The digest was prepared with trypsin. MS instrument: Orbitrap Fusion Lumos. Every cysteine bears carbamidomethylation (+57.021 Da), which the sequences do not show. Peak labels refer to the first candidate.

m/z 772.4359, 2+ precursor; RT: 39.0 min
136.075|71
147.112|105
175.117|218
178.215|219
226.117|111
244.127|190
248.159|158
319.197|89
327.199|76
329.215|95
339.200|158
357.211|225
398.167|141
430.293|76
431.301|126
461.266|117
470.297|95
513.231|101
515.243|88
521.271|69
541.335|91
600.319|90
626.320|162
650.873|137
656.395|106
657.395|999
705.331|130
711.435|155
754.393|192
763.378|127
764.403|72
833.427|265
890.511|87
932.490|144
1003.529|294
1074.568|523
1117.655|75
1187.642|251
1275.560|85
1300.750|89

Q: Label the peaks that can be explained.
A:
ion	m/z
y11	1074.57
y10	1003.53
y8	833.43
y12	1187.64
b3	357.21
b2	244.13
y2	248.16
b3-H2O	339.20
b7	711.44
y9	932.49
y13++	650.87
y7	705.33
y5	461.27
b2-H2O	226.12
y1	147.11
a3	329.22
b4	470.30
b5	541.34
y13	1300.75
y3	319.20

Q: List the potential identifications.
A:
  DKLLAAVKEDAAATK (99%)

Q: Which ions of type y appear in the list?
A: y1, y2, y3, y5, y7, y8, y9, y10, y11, y12 and y13.

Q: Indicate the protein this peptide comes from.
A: Kinectin (KTN1, Q86UP2), residues 338 to 352.

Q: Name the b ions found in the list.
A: b2, b3, b4, b5 and b7.